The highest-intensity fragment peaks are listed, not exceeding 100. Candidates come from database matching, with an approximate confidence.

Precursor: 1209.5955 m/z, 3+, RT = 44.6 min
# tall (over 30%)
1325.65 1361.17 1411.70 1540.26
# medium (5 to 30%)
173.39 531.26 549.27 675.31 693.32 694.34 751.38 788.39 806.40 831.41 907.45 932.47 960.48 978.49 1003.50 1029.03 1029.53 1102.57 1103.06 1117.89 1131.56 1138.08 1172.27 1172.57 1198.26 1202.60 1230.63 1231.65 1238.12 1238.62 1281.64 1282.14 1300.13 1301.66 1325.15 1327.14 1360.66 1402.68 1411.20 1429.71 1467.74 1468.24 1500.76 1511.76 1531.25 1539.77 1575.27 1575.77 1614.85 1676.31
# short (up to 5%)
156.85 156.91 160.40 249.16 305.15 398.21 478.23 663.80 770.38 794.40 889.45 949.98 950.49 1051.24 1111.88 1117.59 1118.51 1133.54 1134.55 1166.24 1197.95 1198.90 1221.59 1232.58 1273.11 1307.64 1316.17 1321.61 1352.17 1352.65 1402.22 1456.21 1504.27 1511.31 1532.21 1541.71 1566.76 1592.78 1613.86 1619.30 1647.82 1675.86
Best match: LYGGSAGSITASSAEAFGTGEVLAQAVQATHSFNQAK
Reliability: 99%
Chemical formula: C157H244N44O55
Explained intensity: 70%
Source protein: Leucine-binding protein domain-containing protein (FEAC_09740, A0A0D8FYA6)
Protein positions: 328-364
Order not shown by the fragments: L1-S5, G7-S8, G18-T19, G20-V22, S32-K37
Labelled peaks: {"694.34": "y6", "831.41": "y7", "932.47": "y8", "1003.50": "y9", "1131.56": "y10", "1230.63": "y11", "1301.66": "y12", "1429.71": "y13", "1500.76": "y14", "1613.86": "y15", "949.98": "y18^2", "1029.03": "y20^2", "1102.57": "y21^2", "1138.08": "y22^2", "1202.60": "y23^2", "1238.12": "y24^2", "1281.64": "y25^2", "1325.15": "y26^2", "1360.66": "y27^2", "1411.20": "y28^2", "1467.74": "y29^2", "1539.77": "y31^2", "1575.27": "y32^2", "478.23": "b5", "549.27": "b6", "693.32": "b8", "806.40": "b9", "907.45": "b10", "978.49": "b11", "1352.65": "b15", "1411.70": "y13-H2O", "1273.11": "y25-NH3^2", "1352.17": "y27-NH3^2", "1402.68": "y28-NH3^2", "1531.25": "y31-NH3^2", "1566.76": "y32-NH3^2", "531.26": "b6-H2O", "675.31": "b8-H2O", "788.39": "b9-H2O", "889.45": "b10-H2O", "960.48": "b11-H2O", "1134.55": "b13-H2O", "1575.77": "b33-NH3^2", "249.16": "a2", "950.49": "a11", "1029.53": "y20^2+i", "1103.06": "y21^2+i", "1238.62": "y24^2+i", "1282.14": "y25^2+i", "1325.65": "y26^2+i", "1361.17": "y27^2+i", "1468.24": "y29^2+i"}

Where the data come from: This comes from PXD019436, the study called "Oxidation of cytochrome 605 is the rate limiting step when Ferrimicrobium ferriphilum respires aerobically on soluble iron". Species of origin: Ferrimicrobium acidiphilum DSM 19497. Sample conditions: run type: fraction series; strain: DSM 19497; material: cells; fraction: basic reverse phase fraction 03. Digestion: trypsin. Setup: Orbitrap Fusion, HCD.